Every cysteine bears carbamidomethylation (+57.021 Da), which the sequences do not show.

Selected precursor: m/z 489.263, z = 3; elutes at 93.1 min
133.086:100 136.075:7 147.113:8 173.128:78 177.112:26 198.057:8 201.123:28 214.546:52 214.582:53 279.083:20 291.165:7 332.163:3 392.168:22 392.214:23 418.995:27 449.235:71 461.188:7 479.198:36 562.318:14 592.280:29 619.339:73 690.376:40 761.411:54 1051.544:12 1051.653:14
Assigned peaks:
m/z 147.11: y1
m/z 291.17: y3
m/z 392.21: y4
m/z 449.24: y5
m/z 562.32: y6
m/z 619.34: y7
m/z 690.38: y8
m/z 761.41: y9
m/z 201.12: b2
m/z 332.16: b3
m/z 479.20: b4
m/z 592.28: b5
m/z 461.19: b4-H2O
m/z 173.13: a2
m/z 279.08: internal-MM(+15.99)
m/z 392.17: internal-IMM(+15.99)
Match: SIMM(+15.99)ILAAGLGTGSK (confidence 90%); or SIM(+15.99)MILAAGLGTGSK (confidence 10%)
Calculated monoisotopic mass: 1464.7680 Da; Matched intensity: 63%; Cleavages seen: 12 of 14; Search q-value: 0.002; Measured neutral mass: 1464.767 Da; Order not shown by the fragments: S1-I2, G13-S14

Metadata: Protein digestion was performed with trypsin. Source instrument: Q Exactive.